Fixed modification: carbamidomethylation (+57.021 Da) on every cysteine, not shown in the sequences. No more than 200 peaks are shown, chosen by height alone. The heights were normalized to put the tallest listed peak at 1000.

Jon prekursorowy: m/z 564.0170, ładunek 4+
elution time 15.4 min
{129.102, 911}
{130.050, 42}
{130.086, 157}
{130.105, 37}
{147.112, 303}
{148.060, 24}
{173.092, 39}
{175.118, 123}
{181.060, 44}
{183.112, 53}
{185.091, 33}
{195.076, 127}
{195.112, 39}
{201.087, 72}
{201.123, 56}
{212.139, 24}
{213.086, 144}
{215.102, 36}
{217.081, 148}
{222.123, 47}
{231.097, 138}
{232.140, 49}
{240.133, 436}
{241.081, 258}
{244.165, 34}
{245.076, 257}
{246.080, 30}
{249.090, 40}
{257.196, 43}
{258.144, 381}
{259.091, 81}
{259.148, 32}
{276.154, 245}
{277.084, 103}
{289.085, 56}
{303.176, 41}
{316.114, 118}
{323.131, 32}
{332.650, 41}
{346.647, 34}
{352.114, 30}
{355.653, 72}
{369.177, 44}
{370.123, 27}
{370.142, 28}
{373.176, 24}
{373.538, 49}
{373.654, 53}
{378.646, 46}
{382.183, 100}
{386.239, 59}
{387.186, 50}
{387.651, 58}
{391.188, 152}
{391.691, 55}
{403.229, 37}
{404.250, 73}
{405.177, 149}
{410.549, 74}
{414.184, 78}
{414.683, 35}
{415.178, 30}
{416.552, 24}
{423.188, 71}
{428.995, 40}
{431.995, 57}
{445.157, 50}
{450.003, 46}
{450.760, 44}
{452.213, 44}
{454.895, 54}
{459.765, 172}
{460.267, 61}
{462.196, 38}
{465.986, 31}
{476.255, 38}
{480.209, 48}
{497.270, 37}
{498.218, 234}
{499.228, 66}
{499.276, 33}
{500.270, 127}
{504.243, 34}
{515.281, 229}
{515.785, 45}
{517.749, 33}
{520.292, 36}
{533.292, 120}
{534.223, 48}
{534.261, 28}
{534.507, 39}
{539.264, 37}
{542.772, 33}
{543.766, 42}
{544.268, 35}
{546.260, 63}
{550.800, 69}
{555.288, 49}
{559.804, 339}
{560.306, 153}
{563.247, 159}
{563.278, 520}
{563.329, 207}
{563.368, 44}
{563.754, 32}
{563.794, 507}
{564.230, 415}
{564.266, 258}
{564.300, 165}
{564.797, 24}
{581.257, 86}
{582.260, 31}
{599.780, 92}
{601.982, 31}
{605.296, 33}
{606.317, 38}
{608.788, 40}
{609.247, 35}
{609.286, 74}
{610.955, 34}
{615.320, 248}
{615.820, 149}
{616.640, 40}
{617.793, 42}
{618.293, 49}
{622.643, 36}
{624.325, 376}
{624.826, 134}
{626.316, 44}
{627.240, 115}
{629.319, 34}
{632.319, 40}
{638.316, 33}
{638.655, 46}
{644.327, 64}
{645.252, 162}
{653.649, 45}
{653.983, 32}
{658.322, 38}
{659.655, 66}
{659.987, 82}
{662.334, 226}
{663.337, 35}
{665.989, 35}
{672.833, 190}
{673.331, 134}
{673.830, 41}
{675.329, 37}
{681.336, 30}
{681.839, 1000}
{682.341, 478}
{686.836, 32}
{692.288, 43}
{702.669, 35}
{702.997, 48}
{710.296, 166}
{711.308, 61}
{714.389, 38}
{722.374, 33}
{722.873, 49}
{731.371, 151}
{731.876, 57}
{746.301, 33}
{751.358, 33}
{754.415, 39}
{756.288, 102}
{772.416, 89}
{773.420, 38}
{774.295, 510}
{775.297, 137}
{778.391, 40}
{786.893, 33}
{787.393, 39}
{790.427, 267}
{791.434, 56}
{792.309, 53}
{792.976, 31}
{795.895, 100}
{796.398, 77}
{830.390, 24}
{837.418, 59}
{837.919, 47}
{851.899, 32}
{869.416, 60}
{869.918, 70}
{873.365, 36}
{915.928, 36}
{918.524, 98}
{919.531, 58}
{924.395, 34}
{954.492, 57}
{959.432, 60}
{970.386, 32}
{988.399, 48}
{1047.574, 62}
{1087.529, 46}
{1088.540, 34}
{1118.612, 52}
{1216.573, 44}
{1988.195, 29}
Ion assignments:
681.839  y11++
129.102  y1-H2O
774.295  b6-H2O
682.341  y11++ M+1
258.144  y2-H2O
624.325  y10++
559.804  y9++
147.112  y1
790.427  y6
241.081  b2-H2O
245.076  internal-DE
615.320  y10-H2O++
276.154  y2
498.218  b4-H2O
515.281  y4-H2O
662.334  y5
672.833  y11-H2O++
459.765  y7++
645.252  b5-H2O
130.086  y1-NH3
560.306  y9++ M+1
731.371  y12++
615.820  y10-H2O++ M+1
405.177  internal-EKM[+15.9949]
217.081  internal-DE-CO
231.097  a2
775.297  b6-H2O M+1
673.331  y11-H2O++ M+1
624.826  y10++ M+1
533.292  y4
316.114  internal-DEA
277.084  internal-M[+15.9949]E
795.895  y13++
918.524  y7
772.416  y6-H2O
259.091  b2
796.398  y13++ M+1
404.250  y3
201.087  internal-EA
869.918  y14++ M+1
550.800  y9-H2O++
644.327  y5-H2O
1047.574  y8
460.267  y7++ M+1
869.416  y14++
837.418  y14-CH4SO++
386.239  y3-H2O
387.651  b6-H2O++
919.531  y7 M+1
731.876  y12++ M+1
791.434  y6 M+1
454.895  y11+++
792.309  b6
1118.612  y9
445.157  internal-DEAE
387.186  internal-EEK
722.873  y12-H2O++ M+1
373.538  y9+++
988.399  b8-H2O
534.223  internal-EEKM[+15.9949]
837.919  y14-CH4SO++ M+1
369.177  internal-EEK-H2O
450.760  y7-H2O++
257.196  internal-KK
673.830  y11-H2O++ M+2
249.090  internal-M[+15.9949]E-CO
787.393  y13-H2O++ M+1
173.092  internal-EA-CO
773.420  y6-H2O M+1
130.105  y1-H2O M+1
873.365  b7-H2O
622.643  y15+++
215.102  internal-VD
663.337  y5 M+1
722.374  y12-H2O++
786.893  y13-H2O++
323.131  b5-H2O++
259.148  y2-H2O M+1
246.080  internal-DE M+1
370.123  b3-H2O
416.552  y10+++
Leading candidate: EEEKM[+15.9949]EVDEAEKKEEKEK
How sure: 0.99
Other possibilities: none close
Modifications: oxidation on M5
Molecular formula: C92H153N23O40S
Monoisotopic mass: 2252.0366 Da
Protein: 26S proteasome non-ATPase regulatory subunit 1 (PSMD1, Q99460)
Protein positions: 850-867
Taxon: Homo sapiens

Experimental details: Taxonomy: Homo sapiens. Sample conditions: clinical group: histologically normal; time: fetal; material: heart; extract: basic reversed-phase peptide fractionation; method: basic reversed-phase fractionation, LTQ Orbitrap Elite; fraction: 21. Peptides were produced with trypsin as the protease. Fragmentation was done with HCD.